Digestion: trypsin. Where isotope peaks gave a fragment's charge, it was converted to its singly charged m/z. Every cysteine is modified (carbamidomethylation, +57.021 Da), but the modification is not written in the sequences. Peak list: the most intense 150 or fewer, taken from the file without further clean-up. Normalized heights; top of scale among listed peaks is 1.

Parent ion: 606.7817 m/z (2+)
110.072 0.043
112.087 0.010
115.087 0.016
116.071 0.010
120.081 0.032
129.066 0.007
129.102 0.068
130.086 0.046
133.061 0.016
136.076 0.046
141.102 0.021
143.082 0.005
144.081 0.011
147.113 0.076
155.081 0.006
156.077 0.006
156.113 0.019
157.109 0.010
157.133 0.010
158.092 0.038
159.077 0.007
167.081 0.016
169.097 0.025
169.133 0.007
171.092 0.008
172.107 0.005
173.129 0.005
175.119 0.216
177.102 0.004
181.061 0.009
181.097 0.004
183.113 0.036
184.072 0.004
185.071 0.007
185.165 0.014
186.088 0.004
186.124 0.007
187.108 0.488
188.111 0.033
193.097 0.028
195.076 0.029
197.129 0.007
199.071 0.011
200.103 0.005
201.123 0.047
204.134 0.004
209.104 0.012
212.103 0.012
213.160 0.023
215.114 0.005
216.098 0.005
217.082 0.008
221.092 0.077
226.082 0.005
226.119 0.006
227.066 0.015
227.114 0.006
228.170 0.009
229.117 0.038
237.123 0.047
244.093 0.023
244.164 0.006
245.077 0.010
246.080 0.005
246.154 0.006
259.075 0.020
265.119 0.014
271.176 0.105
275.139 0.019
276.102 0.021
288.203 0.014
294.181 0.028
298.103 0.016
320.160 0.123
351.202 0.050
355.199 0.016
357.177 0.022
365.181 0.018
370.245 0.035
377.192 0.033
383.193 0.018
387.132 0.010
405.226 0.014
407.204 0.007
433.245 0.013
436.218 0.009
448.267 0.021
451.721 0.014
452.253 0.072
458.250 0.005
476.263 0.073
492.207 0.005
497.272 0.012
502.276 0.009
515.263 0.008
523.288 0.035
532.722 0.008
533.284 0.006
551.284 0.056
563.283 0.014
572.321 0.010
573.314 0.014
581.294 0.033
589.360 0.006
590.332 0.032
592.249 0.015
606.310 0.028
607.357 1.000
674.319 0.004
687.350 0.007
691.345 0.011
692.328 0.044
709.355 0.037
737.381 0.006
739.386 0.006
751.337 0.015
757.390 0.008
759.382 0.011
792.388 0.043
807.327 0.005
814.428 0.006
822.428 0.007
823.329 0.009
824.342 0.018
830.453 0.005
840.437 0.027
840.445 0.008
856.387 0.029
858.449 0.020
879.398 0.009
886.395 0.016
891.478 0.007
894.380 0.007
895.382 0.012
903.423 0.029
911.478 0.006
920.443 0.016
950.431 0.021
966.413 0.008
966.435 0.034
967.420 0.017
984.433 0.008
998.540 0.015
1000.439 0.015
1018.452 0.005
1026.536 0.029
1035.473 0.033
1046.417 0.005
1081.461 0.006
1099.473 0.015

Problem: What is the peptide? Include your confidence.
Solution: LDQM[Oxidation]QETGFK [99%]

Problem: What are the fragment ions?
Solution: imm. F 120.08, y1-H2O 129.10, y1-NH3 130.09, y1 147.11, a2 201.12, b2 229.12, y2 294.18, y3 351.20, b3 357.18, y4 452.25, y5-H2O 563.28, y5 581.29, y6-H2O 691.35, y6-NH3 692.33, y6 709.36, y7-CH4SO 792.39, y7 856.39, y8-CH4SO 920.44, y8-H2O 966.44, y8-NH3 967.42, y9-CH4SO 1035.47, y9-H2O 1081.46, y9 1099.47